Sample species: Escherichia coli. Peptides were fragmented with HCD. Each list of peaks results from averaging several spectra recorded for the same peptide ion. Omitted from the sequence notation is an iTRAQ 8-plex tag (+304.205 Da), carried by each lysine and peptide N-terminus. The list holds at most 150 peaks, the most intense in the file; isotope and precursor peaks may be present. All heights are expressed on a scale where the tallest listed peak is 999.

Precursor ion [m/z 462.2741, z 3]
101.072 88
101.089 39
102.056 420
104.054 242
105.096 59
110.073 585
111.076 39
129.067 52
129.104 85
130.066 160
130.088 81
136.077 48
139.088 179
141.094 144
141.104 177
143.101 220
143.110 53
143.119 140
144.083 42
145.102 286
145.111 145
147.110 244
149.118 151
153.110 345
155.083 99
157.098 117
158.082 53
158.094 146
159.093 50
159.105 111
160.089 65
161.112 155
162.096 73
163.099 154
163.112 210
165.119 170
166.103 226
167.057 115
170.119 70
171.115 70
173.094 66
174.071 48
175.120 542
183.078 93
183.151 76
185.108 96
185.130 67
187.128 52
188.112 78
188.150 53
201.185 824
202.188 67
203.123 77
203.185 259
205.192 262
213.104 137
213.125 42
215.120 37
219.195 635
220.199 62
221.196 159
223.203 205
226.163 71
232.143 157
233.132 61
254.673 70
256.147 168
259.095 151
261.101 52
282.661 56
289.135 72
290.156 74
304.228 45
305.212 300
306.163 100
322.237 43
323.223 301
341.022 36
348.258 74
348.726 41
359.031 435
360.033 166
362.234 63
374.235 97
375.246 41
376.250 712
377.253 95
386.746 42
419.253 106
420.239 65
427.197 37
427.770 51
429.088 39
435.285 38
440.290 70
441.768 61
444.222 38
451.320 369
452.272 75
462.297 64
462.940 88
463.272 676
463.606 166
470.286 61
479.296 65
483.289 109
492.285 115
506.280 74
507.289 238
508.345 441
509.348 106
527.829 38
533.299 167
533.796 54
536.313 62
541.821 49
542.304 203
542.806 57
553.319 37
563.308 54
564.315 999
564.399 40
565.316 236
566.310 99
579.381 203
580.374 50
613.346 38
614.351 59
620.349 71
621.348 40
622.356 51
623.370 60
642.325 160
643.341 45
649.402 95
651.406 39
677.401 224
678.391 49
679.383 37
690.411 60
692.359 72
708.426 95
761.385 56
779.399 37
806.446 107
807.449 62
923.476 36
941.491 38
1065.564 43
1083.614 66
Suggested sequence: AMGIEAGK (very strong, 99%)
Modified residues: only the fixed ones; Explained intensity: 27%; Bonds covered: 7 of 7; Protein match: Fructose-1,6-bisphosphatase 1 class 2 (glpX, P0A9C9); Position in protein: 258-265; Residues whose order the peaks leave open: none
Annotation:
| m/z | ion |
|---|---|
| 564.315 | b3 |
| 376.250 | b1 |
| 508.345 | y2 |
| 102.056 | imm E |
| 451.320 | y1 |
| 305.212 | tag ion |
| 104.054 | imm M |
| 507.289 | b2 |
| 565.316 | b3+i |
| 677.401 | b4 |
| 579.381 | y3 |
| 806.446 | b5 |
| 509.348 | y2+i |
| 566.310 | b3+2i |
| 377.253 | b1+i |
| 708.426 | y4 |
| 649.402 | a4 |
| 348.258 | a1 |
| 226.163 | y1^2 |
| 254.673 | y2^2 |
| 479.296 | a2 |
| 536.313 | a3 |
| 807.449 | b5+i |
| 690.411 | y4-H2O |